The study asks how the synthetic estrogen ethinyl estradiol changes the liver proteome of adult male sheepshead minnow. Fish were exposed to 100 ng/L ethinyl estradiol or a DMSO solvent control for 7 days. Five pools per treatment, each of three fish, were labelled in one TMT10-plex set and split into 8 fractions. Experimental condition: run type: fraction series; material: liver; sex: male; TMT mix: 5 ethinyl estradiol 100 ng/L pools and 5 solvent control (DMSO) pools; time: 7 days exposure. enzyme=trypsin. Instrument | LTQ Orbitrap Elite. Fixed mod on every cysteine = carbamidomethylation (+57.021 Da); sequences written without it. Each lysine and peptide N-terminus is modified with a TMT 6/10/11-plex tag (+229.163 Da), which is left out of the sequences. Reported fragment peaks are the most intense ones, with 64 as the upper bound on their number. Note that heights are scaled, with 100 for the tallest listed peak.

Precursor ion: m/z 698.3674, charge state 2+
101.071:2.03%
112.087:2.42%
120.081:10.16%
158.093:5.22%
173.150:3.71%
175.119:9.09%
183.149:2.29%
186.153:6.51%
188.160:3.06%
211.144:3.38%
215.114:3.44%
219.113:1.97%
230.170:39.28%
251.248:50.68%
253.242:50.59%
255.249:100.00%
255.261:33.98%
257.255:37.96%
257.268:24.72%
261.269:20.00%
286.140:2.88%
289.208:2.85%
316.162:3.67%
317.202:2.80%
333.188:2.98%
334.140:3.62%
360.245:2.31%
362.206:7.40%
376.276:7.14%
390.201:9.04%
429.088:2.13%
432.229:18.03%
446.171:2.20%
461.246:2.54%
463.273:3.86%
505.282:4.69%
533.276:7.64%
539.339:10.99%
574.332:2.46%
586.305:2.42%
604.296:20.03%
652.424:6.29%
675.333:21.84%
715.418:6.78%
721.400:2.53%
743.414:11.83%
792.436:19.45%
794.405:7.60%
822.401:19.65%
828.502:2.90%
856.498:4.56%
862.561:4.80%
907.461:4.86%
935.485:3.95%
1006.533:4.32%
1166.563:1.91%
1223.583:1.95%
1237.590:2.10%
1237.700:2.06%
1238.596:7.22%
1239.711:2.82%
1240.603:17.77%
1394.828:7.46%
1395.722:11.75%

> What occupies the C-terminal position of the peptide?
Arginine, R.

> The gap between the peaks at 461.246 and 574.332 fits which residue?
The spacing comes out at 113.086. That corresponds to leucine or isoleucine (L/I), residue mass 113.084.

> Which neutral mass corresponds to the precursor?
It is 1394.720 Da, since (m/z − 1.00728) × 2 gives that value.

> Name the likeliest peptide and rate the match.
CVDAFIQTGR (prob. 99%)

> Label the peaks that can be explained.
imm(Q) (101.071), imm(R-NH3) (112.087), imm(F) (120.081), y(1)-NH3 (158.093), y(1) (175.119), y(2)-NH3 (215.114), whole tag (230.170), int. VDA (286.140), y(3)-NH3 (316.162), y(3) (333.188), int. DAF (334.140), a(1) (362.206), b(1) (390.201), y(4) (461.246), y(5) (574.332), b(3) (604.296), b(4) (675.333), y(6) (721.400), y(7) (792.436), a(5) (794.405), b(5) (822.401), y(8) (907.461), b(6) (935.485), y(9) (1006.533), prec (1395.722)

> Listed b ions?
b1, b3, b4, b5 and b6.

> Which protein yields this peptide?
2-amino-3-ketobutyrate coenzyme A ligase, mitochondrial (A0A3Q2C8Y7), residues 412 to 421.

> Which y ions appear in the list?
y1, y3, y4, y5, y6, y7, y8 and y9.

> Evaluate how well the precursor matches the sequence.
The calculated m/z equals 698.3662; accordingly, the error equals +1.7 ppm.